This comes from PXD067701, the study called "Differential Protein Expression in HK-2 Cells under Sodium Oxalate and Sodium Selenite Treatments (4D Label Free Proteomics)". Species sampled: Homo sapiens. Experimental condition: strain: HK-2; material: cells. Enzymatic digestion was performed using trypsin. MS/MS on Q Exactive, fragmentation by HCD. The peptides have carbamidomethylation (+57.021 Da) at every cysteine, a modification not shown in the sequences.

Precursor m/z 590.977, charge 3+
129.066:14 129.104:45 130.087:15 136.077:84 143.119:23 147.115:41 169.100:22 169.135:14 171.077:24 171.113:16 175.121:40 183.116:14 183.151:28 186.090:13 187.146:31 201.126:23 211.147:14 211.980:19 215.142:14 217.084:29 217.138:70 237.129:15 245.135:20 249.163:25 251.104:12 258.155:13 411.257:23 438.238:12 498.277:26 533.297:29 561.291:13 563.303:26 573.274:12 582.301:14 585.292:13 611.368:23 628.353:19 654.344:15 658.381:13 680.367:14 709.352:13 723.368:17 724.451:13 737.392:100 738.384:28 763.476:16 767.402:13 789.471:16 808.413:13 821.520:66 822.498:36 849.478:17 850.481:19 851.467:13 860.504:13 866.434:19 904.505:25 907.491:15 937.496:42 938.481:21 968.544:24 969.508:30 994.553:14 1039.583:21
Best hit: PAISSFSSSGIGFGESLK
Confidence: 90%
Modifications: none
Calculated mass: 1769.8836 Da
Share of listed intensity explained: 22%
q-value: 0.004
Protein: Nuclear pore complex protein Nup153 (NUP153, P49790)
Residues: 640-657
Protein's organism: Homo sapiens
Neutral mass: 1769.909 Da
Peak labels:
737.392: y7
129.104: y1-18
147.115: y1
533.297: y5
169.100: b2
850.481: y8
130.087: y1-17
907.491: y9
680.367: y6
994.553: y10
585.292: precursor-17^3
438.238: b5-18